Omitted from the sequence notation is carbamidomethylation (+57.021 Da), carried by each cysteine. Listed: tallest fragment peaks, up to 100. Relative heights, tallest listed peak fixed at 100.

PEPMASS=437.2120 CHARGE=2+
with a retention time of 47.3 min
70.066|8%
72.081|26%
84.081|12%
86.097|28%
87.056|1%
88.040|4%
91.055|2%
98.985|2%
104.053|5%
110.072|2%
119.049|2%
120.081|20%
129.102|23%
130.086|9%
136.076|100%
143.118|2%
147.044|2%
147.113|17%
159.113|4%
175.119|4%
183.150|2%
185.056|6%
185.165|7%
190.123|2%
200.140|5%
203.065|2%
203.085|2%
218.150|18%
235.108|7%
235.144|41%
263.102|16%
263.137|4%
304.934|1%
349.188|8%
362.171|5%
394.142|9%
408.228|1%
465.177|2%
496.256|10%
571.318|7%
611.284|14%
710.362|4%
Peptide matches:
#1 YVDFMAK, near certain, 99%
Chemical formula: C41H60N8O11S
Error: -0.9 ppm
Share of listed intensity explained: 81%
Bond coverage: 6 of 6
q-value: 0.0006
Observed mass: 872.409 Da
Labelled peaks: 72.081 imm V | 84.081 imm K-NH3 | 88.040 imm D | 104.053 imm M | 120.081 imm F | 129.102 y1-H2O | 130.086 y1-NH3 | 136.076 imm Y | 147.113 y1 | 200.140 y2-H2O | 203.085 MA internal | 218.150 y2 | 235.108 DF-CO internal | 235.144 a2 | 263.102 DF internal | 263.137 b2 | 349.188 y3 | 362.171 VDF internal | 394.142 DFM internal | 465.177 DFMA internal | 496.256 y4 | 611.284 y5 | 710.362 y6

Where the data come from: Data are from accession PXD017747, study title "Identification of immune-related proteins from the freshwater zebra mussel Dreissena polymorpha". Material from Dreissena polymorpha was analysed. Digest: trypsin. Recorded on Q Exactive HF.